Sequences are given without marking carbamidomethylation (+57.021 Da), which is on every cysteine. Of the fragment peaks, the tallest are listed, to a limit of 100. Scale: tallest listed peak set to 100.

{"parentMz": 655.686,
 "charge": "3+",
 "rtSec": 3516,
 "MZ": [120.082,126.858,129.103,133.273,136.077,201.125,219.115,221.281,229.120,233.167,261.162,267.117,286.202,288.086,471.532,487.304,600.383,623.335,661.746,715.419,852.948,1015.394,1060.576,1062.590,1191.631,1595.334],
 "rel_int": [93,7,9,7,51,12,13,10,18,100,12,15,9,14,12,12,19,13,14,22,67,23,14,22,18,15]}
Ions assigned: [(487.304, "y4"), (600.383, "y5 +I"), (715.419, "y6 +D"), (1062.590, "y9 +SFL"), (1191.631, "y10 +E"), (852.948, "y15++"), (261.162, "b2 +FI"), (129.103, "y1-H2O"), (233.167, "a2"), (201.125, "internal IS"), (229.120, "internal ID"), (288.086, "internal DGD"), (120.082, "imm(F)")]
Leading candidate: FIDGDLIESFLDISRPK (confidence 0.90)
Modifications: none | Chemical formula: C90H141N21O28 | Explained intensity: 67% | Protein match: DNA damage-binding protein 1 (DDB1, Q16531) | Protein positions: 1088-1104 | Organism: Homo sapiens | Measured neutral mass: 1964.036 Da | Stretches of unproven order: F1-I2, D3-I7, S9-L11, S14-K17

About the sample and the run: Species: Homo sapiens. The fragmentation method was HCD.